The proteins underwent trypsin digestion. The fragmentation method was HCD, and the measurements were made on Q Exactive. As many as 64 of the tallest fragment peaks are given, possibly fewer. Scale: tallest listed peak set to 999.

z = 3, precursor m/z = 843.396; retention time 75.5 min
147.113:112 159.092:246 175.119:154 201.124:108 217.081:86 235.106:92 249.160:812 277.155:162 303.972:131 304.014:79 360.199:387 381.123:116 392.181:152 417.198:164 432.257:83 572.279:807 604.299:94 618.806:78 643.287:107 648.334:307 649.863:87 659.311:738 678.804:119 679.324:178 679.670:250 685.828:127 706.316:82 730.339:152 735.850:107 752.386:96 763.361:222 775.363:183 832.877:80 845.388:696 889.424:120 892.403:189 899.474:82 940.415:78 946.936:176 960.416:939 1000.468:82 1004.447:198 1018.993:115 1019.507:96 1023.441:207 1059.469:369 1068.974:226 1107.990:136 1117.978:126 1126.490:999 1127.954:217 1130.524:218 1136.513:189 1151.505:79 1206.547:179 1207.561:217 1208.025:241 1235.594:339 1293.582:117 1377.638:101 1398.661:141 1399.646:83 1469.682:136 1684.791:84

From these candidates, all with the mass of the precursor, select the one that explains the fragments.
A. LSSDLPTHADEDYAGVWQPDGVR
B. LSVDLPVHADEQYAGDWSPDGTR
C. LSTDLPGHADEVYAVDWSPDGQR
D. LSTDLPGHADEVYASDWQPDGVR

(C)

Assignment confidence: 0.99
Interpreted peaks: imm(W) 159.092; y_1 175.119; b_2 201.124; int(TD) 217.081; int(YA) 235.106; y_3 360.199; b_4 417.198; y_5 572.279; y_6 659.311; y_7 845.388; y_8 960.416; y_10 1130.524; b_11 1136.513; b_12 1235.594; y_11 1293.582; b_13 1398.661; b_14 1469.682
Looks chimeric with: LYDEDDLDRLEQMEDSEGTVR [z=3] - b_2 277.155; b_3 392.181; y_4 432.257; y_6 648.334; y_7 763.361; y_8 892.403; y_9 1023.441; y_10 1151.505